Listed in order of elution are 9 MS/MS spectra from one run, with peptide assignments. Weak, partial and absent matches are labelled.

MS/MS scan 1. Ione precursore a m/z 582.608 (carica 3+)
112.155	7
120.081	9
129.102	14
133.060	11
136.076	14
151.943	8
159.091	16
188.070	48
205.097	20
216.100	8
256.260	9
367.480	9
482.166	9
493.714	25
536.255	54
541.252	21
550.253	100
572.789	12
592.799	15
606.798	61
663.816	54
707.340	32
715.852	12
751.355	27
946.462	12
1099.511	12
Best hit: NEAAFLSM[Oxidation]TDSKTEGK selected as M+1
Reliability: fair
Matched peaks: 550.253: y10++, 606.798: y11++, 707.340: y13-NH3++, 751.355: y14++, 541.252: y10-H2O++, 129.102: y1-H2O, 1099.511: y10, 715.852: y13++, 120.081: imm F, 216.100: a2

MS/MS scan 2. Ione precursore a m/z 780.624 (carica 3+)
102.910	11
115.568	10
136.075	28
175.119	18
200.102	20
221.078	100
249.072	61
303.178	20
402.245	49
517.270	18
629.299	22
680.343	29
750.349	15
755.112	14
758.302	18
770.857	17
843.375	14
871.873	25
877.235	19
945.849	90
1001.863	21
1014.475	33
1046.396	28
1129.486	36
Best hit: C[Methylthio]VAQC[Methylthio]GC[Methylthio]YDKDGNYYDVGAR selected as M+2
Reliability: firm
Bond coverage: 10 of 19 | Species: Homo sapiens | Order not fixed by the main ion series: C1-V2, A3-Q4, C5-D9, G12-Y14, G18-A19
Matched peaks: 221.078: a2, 945.849: y16++, 249.072: b2, 402.245: y4, 1129.486: y10, 1014.475: y9, 680.343: y6, 136.075: imm Y, 629.299: y11++, 200.102: internal AQ, 303.178: y3, 175.119: y1, 517.270: y5

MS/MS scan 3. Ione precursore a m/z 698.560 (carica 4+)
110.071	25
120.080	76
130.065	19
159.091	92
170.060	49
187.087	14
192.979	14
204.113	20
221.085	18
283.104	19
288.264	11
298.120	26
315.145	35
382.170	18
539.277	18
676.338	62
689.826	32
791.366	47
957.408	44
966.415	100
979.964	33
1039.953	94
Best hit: WQQGNVFSC[Methylthio]SVMHEALHN[Deamidated]HYTQK
Reliability: good
Bond coverage: 7 of 22 | Order not fixed by the main ion series: W1-Q2, Q3-V6, S8-M12, H13-H17, Y20-K23
Matched peaks: 966.415: y16++, 1039.953: y17++, 159.091: imm W, 120.080: imm F, 676.338: y5, 791.366: y6, 957.408: y16-H2O++, 315.145: b2, 689.826: y11++, 298.120: b2-NH3, 110.071: imm H, 539.277: y4

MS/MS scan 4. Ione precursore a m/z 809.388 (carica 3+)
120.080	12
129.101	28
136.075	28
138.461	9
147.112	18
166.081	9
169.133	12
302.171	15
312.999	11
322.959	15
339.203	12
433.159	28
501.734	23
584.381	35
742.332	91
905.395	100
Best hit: QRNPMDYPVEDAFC[Methylthio]KPQLVK selected as M+2
Reliability: good
Bond coverage: 5 of 19 | Species: Homo sapiens | Order not fixed by the main ion series: Q1-D6, V9-K15, P16-V19
Matched peaks: 905.395: b7, 742.332: b6, 584.381: y5, 129.101: y1-H2O, 136.075: imm Y, 501.734: b8++, 147.112: y1, 120.080: imm F, 339.203: internal PQL

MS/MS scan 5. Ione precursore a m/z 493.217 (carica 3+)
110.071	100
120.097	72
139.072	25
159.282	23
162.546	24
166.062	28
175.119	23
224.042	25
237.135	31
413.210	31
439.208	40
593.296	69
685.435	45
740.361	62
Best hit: VHC[Methylthio]DVHFGLVC[Methylthio]R selected as M+1
Reliability: good
Bond coverage: 5 of 11 | Species: Homo sapiens | Order not fixed by the main ion series: V1-H2, C3-V5, G8-C11
Matched peaks: 110.071: imm H, 593.296: y5, 740.361: y6, 439.208: y7++, 237.135: b2, 175.119: y1

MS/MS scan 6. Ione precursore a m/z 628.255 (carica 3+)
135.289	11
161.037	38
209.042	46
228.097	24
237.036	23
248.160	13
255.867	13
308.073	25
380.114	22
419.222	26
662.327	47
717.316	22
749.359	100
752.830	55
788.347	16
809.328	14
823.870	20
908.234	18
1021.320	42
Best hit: SC[Methylthio]AAAGTEC[Methylthio]LISGWGNTK, carrying a sodium ion in place of a proton (+21.982 Da) at an undetermined site
Reliability: good
Species: Sus scrofa
Matched peaks: 749.359: y7, 752.830: y14++, 662.327: y6, 209.042: a2, 1021.320: b10, 419.222: y4, 308.073: b3, 237.036: b2, 717.316: y13++, 823.870: y16++, 908.234: b9, 788.347: y15++, 248.160: y2

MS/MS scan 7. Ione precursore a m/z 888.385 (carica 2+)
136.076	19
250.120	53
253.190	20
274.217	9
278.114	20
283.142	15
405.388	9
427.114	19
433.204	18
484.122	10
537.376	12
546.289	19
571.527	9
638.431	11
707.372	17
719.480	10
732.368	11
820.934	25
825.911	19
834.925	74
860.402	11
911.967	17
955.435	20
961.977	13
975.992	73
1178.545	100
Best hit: NYC[Methylthio]GLPGEYWLGNDK selected as M+1
Reliability: good
Bond coverage: 6 of 14 | Species: Homo sapiens | Order not fixed by the main ion series: N1-Y2, G4-L5, P6-Y9, G12-K15
Matched peaks: 1178.545: y10, 250.120: a2, 278.114: b2, 546.289: y5, 427.114: b3, 136.076: imm Y, 433.204: y4, 732.368: y6

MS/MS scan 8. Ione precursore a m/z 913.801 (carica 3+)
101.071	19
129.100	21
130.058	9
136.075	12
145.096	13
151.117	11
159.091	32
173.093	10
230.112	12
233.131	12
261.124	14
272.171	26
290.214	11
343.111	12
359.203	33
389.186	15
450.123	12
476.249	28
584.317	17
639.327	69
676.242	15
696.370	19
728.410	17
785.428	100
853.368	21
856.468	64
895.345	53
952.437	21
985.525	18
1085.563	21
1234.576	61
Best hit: TAGFVKPFTEAQLLC[Methylthio]TQAGGQLASPR selected as M+2
Reliability: good
Bond coverage: 11 of 25 | Species: Homo sapiens | Order not fixed by the main ion series: T1-A2, F4-V5, K6-Q12, T16-Q17, G20-A23, P25-R26
Matched peaks: 785.428: y8, 639.327: b12++, 856.468: y9, 1234.576: y12, 359.203: y3, 476.249: b5, 272.171: y2, 1085.563: y11, 101.071: imm Q, 728.410: y7, 145.096: a2, 230.112: b3, 173.093: b2

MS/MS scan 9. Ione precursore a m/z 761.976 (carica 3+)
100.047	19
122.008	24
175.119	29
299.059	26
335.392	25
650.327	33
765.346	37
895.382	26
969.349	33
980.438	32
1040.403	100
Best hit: DLAGHC[Methylthio]YYALC[Methylthio]SQDC[Methylthio]QVVR selected as M+2
Reliability: good
Bond coverage: 6 of 18 | Species: Homo sapiens | Order not fixed by the main ion series: D1-Y8, L10-C11, S12-Q13, C15-V18
Matched peaks: 1040.403: b9, 765.346: y6, 650.327: y5, 969.349: b8, 980.438: y8, 175.119: y1

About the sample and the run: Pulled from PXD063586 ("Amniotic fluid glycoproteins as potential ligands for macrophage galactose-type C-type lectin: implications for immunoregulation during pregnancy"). Organism: Homo sapiens. Experimental condition: material: amniotic fluid. The protease used was trypsin. Run on Orbitrap Exploris 480.